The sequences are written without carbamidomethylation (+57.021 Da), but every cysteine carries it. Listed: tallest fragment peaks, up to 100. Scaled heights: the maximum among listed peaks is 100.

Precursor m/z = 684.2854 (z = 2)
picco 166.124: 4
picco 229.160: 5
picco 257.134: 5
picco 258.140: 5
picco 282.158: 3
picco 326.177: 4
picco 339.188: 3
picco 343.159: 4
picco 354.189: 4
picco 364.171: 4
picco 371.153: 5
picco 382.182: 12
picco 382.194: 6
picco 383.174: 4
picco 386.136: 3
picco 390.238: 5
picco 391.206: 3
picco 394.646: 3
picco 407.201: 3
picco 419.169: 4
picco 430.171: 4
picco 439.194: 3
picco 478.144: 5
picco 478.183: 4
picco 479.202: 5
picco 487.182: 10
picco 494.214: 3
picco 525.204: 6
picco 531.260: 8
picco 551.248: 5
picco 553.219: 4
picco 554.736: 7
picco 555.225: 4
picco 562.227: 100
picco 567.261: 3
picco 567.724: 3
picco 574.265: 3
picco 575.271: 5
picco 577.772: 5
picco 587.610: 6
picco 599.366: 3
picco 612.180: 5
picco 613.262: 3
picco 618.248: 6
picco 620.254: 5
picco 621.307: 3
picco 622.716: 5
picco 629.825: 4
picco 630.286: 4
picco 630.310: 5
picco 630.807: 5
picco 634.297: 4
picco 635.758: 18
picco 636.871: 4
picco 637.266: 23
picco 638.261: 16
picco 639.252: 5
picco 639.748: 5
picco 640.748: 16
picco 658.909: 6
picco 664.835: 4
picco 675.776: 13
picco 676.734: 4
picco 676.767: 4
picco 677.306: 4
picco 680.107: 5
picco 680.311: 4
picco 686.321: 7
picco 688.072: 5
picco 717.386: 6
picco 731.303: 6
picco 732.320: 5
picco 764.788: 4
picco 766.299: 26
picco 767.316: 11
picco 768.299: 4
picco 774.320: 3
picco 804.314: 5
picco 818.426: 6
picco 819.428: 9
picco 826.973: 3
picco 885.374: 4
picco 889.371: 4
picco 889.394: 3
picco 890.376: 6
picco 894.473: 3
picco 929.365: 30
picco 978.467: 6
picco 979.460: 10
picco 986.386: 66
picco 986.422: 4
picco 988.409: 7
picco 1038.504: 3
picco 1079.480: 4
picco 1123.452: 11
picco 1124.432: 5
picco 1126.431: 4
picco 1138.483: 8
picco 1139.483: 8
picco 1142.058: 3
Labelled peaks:
mz,ion
354.19,a3
364.17,b3-H2O
382.18,b3
479.20,y4
525.20,b9 2+
553.22,y10-H2O 2+
562.23,y10 2+
635.76,y11 2+
637.27,y6
675.78,precursor-NH3 2+
731.30,b6
766.30,y7
889.37,b8
929.37,y8
986.39,y9
1123.45,y10
Interpretation: PFHGYESACSGR
Probability correct: 99%
Modified residues: only the fixed ones; Molecular formula: C58H82N18O19S; Error: -11.8 ppm; Explained intensity: 44%; Neutral mass: 1366.556 Da; Peptide ends: one end was not made by the enzyme; Order not shown by the fragments: S7-A8, S10-R12

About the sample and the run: Experimental condition: organism: Macaca fascicularis; material: sperm. Digested with trypsin. Instrument | timsTOF Pro.